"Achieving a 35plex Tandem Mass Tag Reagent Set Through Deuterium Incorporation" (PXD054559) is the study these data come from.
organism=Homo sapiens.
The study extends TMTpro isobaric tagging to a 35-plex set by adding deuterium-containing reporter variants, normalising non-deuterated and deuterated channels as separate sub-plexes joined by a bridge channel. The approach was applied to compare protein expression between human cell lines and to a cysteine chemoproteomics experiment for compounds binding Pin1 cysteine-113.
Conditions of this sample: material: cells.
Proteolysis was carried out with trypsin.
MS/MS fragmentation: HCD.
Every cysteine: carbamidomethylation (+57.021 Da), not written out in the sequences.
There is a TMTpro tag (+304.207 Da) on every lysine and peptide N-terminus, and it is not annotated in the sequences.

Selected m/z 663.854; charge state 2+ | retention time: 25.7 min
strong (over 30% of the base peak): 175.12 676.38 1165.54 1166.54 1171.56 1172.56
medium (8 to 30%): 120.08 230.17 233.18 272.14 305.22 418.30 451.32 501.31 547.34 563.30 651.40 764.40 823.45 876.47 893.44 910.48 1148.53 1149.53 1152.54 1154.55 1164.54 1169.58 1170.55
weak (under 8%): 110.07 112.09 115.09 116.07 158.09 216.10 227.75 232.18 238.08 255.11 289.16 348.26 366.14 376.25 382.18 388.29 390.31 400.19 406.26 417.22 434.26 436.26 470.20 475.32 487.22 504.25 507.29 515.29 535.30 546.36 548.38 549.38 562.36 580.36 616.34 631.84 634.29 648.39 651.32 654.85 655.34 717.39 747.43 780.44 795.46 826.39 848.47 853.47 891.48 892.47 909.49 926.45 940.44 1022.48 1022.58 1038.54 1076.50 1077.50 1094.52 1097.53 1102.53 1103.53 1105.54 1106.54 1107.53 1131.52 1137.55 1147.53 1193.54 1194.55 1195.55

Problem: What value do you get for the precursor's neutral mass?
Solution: That works out to 1325.693 Da: (m/z − 1.00728) × 2.

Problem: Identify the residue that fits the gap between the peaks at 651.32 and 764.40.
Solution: The interval measures 113.08 and matches leucine or isoleucine (L/I), residue mass 113.08.

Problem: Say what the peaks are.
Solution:
* 175.12 = y1
* 676.38 = b3
* 563.30 = b2
* 305.22 = cleaved tag
* 893.44 = y7
* 764.40 = y6
* 120.08 = imm(F)
* 823.45 = b4
* 272.14 = y2-NH3
* 910.48 = b5
* 434.26 = b1
* 504.25 = y4
* 158.09 = y1-NH3
* 648.39 = a3
* 651.32 = y5
* 289.16 = y2
* 655.34 = precursor-NH3²⁺
* 112.09 = imm(R-NH3)
* 892.47 = b5-H2O
* 634.29 = y5-NH3
* 795.46 = a4
* 535.30 = a2
* 654.85 = precursor-H2O²⁺
* 417.22 = y3
* 400.19 = y3-NH3
* 406.26 = a1
* 1038.54 = b6

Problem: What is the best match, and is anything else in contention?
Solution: EEIFSQNR [99%]

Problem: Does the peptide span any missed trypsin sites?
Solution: None.

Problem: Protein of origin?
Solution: Myosin-14 (MYH14, Q7Z406), residues 1686 to 1693.

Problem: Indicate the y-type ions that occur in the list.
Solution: y1, y2, y3, y4, y5, y6 and y7.

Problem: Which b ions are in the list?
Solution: b1, b2, b3, b4, b5 and b6.